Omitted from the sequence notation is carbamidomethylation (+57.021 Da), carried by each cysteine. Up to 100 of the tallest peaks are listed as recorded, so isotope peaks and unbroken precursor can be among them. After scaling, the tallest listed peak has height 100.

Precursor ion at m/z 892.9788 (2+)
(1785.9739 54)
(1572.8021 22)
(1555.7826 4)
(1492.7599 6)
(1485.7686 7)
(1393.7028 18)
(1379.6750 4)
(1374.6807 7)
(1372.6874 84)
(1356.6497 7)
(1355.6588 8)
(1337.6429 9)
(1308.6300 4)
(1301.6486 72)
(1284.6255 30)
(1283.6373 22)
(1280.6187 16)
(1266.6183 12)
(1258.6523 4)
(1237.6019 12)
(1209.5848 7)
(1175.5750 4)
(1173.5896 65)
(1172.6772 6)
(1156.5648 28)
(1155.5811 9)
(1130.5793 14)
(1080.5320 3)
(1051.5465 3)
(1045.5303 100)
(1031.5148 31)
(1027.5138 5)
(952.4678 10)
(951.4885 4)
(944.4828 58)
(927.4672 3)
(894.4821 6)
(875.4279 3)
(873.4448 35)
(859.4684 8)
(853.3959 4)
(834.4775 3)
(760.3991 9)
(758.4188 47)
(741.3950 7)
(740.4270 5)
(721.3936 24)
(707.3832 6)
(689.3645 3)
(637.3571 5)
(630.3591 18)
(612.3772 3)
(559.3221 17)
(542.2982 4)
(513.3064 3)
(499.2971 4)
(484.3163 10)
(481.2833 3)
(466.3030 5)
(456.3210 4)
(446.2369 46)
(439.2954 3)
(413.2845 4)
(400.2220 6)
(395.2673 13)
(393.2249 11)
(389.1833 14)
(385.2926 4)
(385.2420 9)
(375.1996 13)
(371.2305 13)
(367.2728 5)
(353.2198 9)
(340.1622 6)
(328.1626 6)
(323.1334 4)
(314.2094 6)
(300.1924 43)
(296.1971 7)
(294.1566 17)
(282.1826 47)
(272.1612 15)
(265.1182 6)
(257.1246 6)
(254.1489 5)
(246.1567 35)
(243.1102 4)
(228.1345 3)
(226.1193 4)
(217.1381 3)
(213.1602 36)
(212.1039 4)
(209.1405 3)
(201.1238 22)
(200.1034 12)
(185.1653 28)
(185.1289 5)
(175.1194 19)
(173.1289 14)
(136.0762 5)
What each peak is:
ion	m/z
y1	175.1194
y2	246.1567
y3	375.1996
y4	446.2369
y5	559.3221
y6	630.3591
y7	758.4188
y8	873.4448
y9	944.4828
y10	1045.5303
y11	1173.5896
y12	1301.6486
y13	1372.6874
y14	1485.7686
y15	1572.8021
b2	213.1602
b3	300.1924
b5	484.3163
b6	612.3772
b7	740.4270
y5-NH3	542.2982
y7-NH3	741.3950
y10-H2O	1027.5138
y11-NH3	1156.5648
y12-H2O	1283.6373
y12-NH3	1284.6255
y13-NH3	1355.6588
y15-NH3	1555.7826
b3-H2O	282.1826
b4-H2O	395.2673
b5-H2O	466.3030
a2	185.1653
a5	456.3210
int LS-CO	173.1289
int LA	185.1289
int AQ	200.1034
int LS	201.1238
int SLA-H2O	254.1489
int QQ	257.1246
int SLA	272.1612
int LSL-H2O	296.1971
int LSL	314.2094
int AQQ	328.1626
int SLAQ	400.2220
Shortlist:
1. VLSLAQQTADQAIAEAR [0.99]
Mods: none
Molecular formula: C75H129N23O27
Calculated monoisotopic mass: 1783.9428 Da
Error: +0.1 ppm
Explained intensity: 69%
Cleavages seen: 15 of 16
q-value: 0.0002
Protein: Cell wall synthesis protein Wag31 (SRIMR7_30660, A0ABY3ZAR3)
Residues: 180-196
Observed mass: 1783.943 Da
Residues whose order the peaks leave open: V1-L2

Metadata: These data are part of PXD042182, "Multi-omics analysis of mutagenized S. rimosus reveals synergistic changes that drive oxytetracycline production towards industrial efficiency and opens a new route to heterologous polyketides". Derived from Streptomyces rimosus subsp. rimosus. Sample details: material: cells. The proteins had been digested by trypsin. Instrument used: Q Exactive HF. Note that fragments of known charge are reported as if singly charged.